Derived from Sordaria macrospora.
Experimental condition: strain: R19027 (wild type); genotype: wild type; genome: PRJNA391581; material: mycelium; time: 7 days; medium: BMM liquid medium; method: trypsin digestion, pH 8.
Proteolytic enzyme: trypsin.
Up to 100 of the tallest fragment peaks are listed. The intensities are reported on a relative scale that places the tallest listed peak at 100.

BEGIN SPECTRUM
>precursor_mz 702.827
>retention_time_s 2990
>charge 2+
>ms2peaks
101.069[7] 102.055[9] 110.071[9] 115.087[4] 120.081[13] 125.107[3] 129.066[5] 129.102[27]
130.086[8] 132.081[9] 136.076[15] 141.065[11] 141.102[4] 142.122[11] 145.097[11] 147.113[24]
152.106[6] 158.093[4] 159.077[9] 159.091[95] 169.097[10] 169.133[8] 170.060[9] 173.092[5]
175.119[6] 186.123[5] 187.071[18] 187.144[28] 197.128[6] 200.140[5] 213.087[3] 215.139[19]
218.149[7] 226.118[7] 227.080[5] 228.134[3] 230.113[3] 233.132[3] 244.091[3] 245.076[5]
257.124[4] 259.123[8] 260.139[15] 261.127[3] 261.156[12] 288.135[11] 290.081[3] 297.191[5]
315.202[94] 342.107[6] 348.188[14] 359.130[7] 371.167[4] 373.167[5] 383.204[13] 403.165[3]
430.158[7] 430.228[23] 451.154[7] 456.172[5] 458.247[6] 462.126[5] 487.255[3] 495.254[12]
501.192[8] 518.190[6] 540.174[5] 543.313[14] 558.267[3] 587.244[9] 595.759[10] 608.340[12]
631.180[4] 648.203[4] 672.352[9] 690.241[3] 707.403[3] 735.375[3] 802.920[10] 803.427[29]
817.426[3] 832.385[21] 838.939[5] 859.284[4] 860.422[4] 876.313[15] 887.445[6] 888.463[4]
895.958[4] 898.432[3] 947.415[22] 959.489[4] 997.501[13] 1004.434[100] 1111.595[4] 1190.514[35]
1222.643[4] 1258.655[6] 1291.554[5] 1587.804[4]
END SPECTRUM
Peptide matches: {"LTWGDC(+57.02)EIDPAK": "99%"}
Matched intensity: 58% | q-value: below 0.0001 | Source protein: Glutamine synthetase (SMACR_07837, A0A8S8ZSJ5) | Protein positions: 818-829 | Protein's organism: Sordaria macrospora | Observed mass: 1403.639 Da | Order taken from the database: none
Fragment annotation:
mz,ion
147.113,y1 +K
218.149,y2 +A
315.202,y3 +P
430.228,y4 +D
543.313,y5 +I
672.352,y6 +E
832.385,y7 +C(+57.02)
947.415,y8 +D
1004.434,y9 +G
1190.514,y10 +W
595.759,y10²⁺
1291.554,y11 +T
215.139,b2 +LT
129.102,y1-H2O
130.086,y1-NH3
200.140,y2-H2O
297.191,y3-H2O
587.244,y10-NH3²⁺
197.128,b2-H2O
383.204,b3-H2O
187.144,a2
141.102,internal PA-CO
169.097,internal PA
213.087,internal DP
260.139,internal TW-CO
288.135,internal TW
290.081,internal C(+57.02)E
403.165,internal C(+57.02)EI
462.126,internal GDC(+57.02)E
518.190,internal DC(+57.02)EI
102.055,immonium E
159.091,immonium W
Looks chimeric with: ADENAPERPPSAYVLFSNK/3 at m/z 702.35, with b2 187.071, y2 261.156, y3 348.188, b4 430.158, y4 495.254, b5 501.192, y5 608.340, y6 707.403, y11 1222.643